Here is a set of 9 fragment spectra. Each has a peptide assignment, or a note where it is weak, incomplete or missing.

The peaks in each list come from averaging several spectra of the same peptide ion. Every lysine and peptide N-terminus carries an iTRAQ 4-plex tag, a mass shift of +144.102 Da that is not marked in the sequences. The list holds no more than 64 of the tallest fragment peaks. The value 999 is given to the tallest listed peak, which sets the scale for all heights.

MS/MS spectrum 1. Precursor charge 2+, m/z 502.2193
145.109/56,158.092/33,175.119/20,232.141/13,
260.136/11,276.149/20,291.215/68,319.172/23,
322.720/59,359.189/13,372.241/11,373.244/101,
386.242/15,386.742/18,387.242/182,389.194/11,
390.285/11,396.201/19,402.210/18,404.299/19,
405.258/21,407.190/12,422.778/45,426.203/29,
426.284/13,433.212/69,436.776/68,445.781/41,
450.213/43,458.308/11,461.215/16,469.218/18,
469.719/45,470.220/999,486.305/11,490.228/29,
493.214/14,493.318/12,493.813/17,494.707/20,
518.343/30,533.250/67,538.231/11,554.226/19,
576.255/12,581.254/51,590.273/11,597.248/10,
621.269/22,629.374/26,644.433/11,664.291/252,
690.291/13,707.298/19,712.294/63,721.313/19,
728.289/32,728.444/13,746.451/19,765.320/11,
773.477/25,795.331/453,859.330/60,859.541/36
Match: MMM[Oxidation]MSGR, likely; or MM[Oxidation]MMSGR, unlikely; or M[Oxidation]MMMSGR, unlikely
Interpreted peaks, assuming the first:
precursor-CH4SO++ 470.220
y(6)-CH4SO 664.291
y(5)-CH4SO 533.250
tag ion 145.109
y(4) 450.213
y(1)-NH3 158.092
y(6) 728.289
b(3)-CH4SO 490.228
y(3) 319.172
b(4)-CH4SO 621.269
b(1) 276.149
y(1) 175.119
b(3) 554.226
precursor-H2O++ 493.214
y(2) 232.141
b(2) 407.190
b(6)-CH4SO 765.320
y(5) 597.248

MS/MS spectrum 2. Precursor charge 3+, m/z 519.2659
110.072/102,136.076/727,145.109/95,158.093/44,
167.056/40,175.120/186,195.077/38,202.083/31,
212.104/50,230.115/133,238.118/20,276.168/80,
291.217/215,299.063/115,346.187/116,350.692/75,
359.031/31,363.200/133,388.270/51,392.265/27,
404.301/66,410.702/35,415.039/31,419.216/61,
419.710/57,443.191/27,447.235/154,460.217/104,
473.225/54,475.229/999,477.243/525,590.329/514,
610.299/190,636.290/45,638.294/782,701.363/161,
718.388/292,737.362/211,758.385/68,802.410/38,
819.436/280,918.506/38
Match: SNEYVTQLNSTR, confident
Molecular formula: C62[13C]3H106N19[15N]O24
Interpreted peaks:
b(3) 475.229
b(4) 638.294
Y immonium 136.076
y(4) 477.243
y(5) 590.329
y(6) 718.388
y(7) 819.436
b(5) 737.362
a(4) 610.299
y(1) 175.120
y(6)-NH3 701.363
a(3) 447.235
internal TQ 230.115
y(3) 363.200
b(2) 346.187
y(4)-NH3 460.217
tag ion 145.109
y(2) 276.168
y(6)-H2O++ 350.692
internal TQ-H2O 212.104
y(1)-NH3 158.093
y(7)-NH3 802.410
y(8) 918.506
internal NS 202.083

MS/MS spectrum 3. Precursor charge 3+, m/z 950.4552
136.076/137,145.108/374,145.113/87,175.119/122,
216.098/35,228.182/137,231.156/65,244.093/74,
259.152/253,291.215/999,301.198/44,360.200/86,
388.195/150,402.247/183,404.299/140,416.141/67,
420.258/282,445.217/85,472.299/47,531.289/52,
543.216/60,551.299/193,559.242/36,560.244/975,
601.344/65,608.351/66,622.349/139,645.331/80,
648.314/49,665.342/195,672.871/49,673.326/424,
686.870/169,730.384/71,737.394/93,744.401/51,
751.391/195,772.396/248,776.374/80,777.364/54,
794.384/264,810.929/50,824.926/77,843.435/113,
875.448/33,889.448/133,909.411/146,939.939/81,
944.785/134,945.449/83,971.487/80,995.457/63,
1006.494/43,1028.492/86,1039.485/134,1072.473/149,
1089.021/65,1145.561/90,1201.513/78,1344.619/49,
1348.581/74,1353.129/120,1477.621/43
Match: NEGDLVAQKEEFEYDENMEK, confident
Molecular formula: C114[13C]9H189N28[15N]3O44S
Interpreted peaks:
y(1) 291.215
b(4) 560.244
b(5) 673.326
tag ion 145.108
y(2) 420.258
y(5) 794.384
b(1) 259.152
b(6) 772.396
y(4) 665.342
b(11)++ 751.391
y(3) 551.299
y(2)-H2O 402.247
b(10)++ 686.870
b(2) 388.195
y(7) 1072.473
y(6) 909.411
b(9)++ 622.349
Y immonium 136.076
y(14)++ 1039.485
precursor-NH3+++ 944.785
b(13)++ 889.448
b(7) 843.435
y(16)++ 1145.561
a(2) 360.200
b(15)++ 1028.492
b(3) 445.217
y(12)++ 939.939
b(8) 971.487
a(5) 645.331
y(5)-H2O 776.374
y(8) 1201.513
b(12)++ 824.926
internal EN 244.093
y(9) 1348.581
a(1) 231.156
y(15)++ 1089.021
internal AQKE 601.344
y(13)-NH3++ 995.457
b(4)-NH3 543.216
y(5)-NH3 777.364
internal KEE 531.289
a(6) 744.401
y(4)-NH3 648.314
internal AQK 472.299
y(10) 1477.621
internal EN-CO 216.098

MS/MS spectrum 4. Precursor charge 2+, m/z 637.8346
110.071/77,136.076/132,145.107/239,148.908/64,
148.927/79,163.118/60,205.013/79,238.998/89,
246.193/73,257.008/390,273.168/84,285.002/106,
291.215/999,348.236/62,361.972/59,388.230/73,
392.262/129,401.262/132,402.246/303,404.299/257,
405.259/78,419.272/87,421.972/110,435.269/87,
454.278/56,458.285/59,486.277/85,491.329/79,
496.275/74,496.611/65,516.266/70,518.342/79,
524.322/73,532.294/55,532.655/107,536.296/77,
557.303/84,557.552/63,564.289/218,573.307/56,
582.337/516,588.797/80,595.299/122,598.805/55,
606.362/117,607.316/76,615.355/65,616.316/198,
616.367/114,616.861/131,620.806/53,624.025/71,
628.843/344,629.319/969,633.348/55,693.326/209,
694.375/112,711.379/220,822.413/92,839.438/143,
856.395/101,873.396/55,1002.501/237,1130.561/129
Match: QYQEYQK, confident
Molecular formula: C52[13C]6H87N13[15N]2O17
Interpreted peaks:
y(1) 291.215
precursor-NH3++ 629.319
y(3) 582.337
y(2)-NH3 402.246
tag ion 145.107
y(6) 1002.501
y(4) 711.379
b(3) 564.289
b(4) 693.326
y(5) 839.438
y(2)-H2O 401.262
Y immonium 136.076
b(5) 856.395
y(5)-NH3 822.413
y(2) 419.272
b(1) 273.168
a(3) 536.296

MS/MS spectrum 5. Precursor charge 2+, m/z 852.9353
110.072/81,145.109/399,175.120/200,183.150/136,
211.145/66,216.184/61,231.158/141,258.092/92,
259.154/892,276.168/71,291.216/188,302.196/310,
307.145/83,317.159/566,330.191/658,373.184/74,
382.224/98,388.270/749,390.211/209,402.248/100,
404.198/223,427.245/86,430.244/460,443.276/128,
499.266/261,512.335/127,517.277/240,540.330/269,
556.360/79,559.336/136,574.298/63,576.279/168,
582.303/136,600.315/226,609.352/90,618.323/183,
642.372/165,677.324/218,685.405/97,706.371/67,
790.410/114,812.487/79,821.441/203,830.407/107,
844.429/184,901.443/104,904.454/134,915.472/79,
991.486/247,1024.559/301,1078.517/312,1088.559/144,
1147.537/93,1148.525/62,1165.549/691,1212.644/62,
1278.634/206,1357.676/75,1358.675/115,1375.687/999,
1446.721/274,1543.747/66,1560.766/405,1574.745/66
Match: NAPISSSNLTGENTR, confident
Molecular formula: C66[13C]3H117N22[15N]O27
Interpreted peaks:
y(13) 1375.687
b(1) 259.154
y(11) 1165.549
b(2) 330.191
tag ion 145.109
y(10) 1078.517
a(2) 302.196
y(14) 1446.721
b(4) 540.330
y(9) 991.486
y(6) 677.324
y(3) 390.211
y(12) 1278.634
y(1) 175.120
precursor-NH3++ 844.429
y(5) 576.279
a(1) 231.158
internal PI-CO 183.150
y(8) 904.454
a(4) 512.335
y(13)-H2O 13C 1358.675
y(7) 790.410
y(11)-H2O 1147.537
b(5)-H2O 609.352
b(3) 427.245
b(8) 915.472
y(13)-H2O 1357.676
y(3)-NH3 373.184
y(2) 276.168
internal PI 211.145
y(11)-NH3 1148.525

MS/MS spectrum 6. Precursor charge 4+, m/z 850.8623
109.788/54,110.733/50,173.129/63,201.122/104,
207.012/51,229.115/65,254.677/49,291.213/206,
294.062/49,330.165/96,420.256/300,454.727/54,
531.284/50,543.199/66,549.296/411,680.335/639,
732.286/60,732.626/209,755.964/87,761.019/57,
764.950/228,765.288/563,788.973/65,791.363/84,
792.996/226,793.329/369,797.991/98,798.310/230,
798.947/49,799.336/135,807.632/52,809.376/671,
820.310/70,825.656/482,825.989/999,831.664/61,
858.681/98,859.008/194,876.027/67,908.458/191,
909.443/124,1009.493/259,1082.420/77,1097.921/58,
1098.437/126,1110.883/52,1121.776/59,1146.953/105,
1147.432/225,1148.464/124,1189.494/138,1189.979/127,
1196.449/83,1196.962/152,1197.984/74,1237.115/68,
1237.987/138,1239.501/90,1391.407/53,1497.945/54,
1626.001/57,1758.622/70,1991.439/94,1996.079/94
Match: NKNS[Phospho]DKS[Phospho]ET[Phospho]NDEEEVTVEMEEK, probable
Molecular formula: C118[13C]12H217N32[15N]4O61P3S
Interpreted peaks:
y(5) 809.376
y(4) 680.335
b(14)+++ 13C 765.288
y(3) 549.296
y(2) 420.256
y(7) 1009.493
b(14)+++ 764.950
y(1) 291.213
y(6) 908.458
b(15)++ 13C 1196.962
b(16)-H2O++ 1237.987
b(14)-H3PO4++ 13C 1098.437
b(15)+++ 797.991
internal EVT 330.165
y(5)-H2O 791.363
b(15)++ 1196.449
b(13)++ 1082.420
b(16)-H3PO4++ 1197.984
b(16)+++ 831.664
b(14)-H3PO4++ 1097.921
y(6)++ 454.727
y(3)-H2O 531.284

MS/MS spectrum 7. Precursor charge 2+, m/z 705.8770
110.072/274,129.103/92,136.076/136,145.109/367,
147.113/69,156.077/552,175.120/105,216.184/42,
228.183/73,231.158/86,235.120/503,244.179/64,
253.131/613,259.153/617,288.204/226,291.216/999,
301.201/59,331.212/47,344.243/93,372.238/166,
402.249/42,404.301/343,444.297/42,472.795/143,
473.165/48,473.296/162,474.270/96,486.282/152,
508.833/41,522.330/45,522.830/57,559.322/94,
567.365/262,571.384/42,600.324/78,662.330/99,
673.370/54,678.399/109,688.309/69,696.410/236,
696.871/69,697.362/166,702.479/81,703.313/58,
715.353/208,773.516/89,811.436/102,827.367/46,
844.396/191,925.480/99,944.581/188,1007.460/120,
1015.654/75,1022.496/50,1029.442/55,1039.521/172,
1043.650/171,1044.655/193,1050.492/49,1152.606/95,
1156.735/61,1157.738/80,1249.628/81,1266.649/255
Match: NINNDEYIK, confident
Molecular formula: C56[13C]6H99N15[15N]2O20
Interpreted peaks:
y(1) 291.216
b(1) 259.153
tag ion 145.109
y(2) 404.301
y(3) 567.365
y(4) 696.410
b(5) 715.353
b(6) 844.396
y(7) 1039.521
b(2) 372.238
precursor-NH3++ 697.362
b(3) 486.282
Y immonium 136.076
b(7) 1007.460
y(4)-H2O 678.399
y(5) 811.436
y(6) 925.480
y(8) 1152.606
a(2) 344.243
a(1) 231.158
b(4) 600.324
precursor-H2O++ 696.871
y(7)-NH3 1022.496
internal NNDE 473.165
b(6)-NH3 827.367

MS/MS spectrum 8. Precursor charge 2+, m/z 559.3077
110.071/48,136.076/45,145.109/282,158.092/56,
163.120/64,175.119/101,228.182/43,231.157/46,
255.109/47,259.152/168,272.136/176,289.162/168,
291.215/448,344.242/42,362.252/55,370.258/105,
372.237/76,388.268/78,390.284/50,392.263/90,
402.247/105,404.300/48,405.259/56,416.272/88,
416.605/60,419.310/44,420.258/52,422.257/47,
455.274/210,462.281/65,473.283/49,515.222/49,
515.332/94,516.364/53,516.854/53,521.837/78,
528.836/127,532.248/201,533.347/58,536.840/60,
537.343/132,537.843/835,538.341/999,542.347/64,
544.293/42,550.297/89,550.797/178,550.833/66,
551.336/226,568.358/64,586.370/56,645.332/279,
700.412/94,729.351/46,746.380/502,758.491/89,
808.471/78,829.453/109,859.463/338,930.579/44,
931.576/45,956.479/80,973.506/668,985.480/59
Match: NITLNENR, confident
Molecular formula: C43[13C]3H80N15[15N]O16
Interpreted peaks:
y(6) 746.380
y(7) 859.463
tag ion 145.109
y(5) 645.332
b(3)-H2O 455.274
y(4) 532.248
precursor-NH3++ 550.797
y(2)-NH3 272.136
b(1) 259.152
y(2) 289.162
b(6) 829.453
y(1) 175.119
b(5) 700.412
b(2) 372.237
b(4)-H2O 568.358
b(4) 586.370
y(1)-NH3 158.092
y(4)-NH3 515.222
b(3) 473.283
y(6)-NH3 729.351
a(1) 231.157
a(2) 344.242

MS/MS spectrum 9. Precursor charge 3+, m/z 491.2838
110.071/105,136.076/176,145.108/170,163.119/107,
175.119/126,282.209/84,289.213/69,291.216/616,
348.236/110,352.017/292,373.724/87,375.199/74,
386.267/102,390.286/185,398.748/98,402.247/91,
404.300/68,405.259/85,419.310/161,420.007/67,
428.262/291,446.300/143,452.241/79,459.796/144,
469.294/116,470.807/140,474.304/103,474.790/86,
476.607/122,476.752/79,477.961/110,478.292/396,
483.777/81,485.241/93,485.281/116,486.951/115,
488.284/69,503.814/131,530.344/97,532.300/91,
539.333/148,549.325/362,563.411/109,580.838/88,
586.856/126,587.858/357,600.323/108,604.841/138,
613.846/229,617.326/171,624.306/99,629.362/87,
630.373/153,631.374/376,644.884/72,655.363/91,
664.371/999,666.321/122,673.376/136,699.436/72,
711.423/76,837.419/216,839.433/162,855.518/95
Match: TELEYEKK, confident
Molecular formula: C58[13C]9H110N13[15N]3O20
Interpreted peaks:
y(1) 291.216
y(6)++ 549.325
y(4)++ 428.262
y(7)++ 613.846
Y immonium 136.076
b(4) 617.326
tag ion 145.108
y(7)-H2O++ 604.841
precursor-H2O+++ 485.281
y(2) 563.411
y(4) 855.518
y(2)++ 282.209
y(5)-H2O++ 483.777
b(2) 375.199
b(3) 488.284

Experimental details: Taxonomy: Plasmodium falciparum. Which fragmentation method? HCD.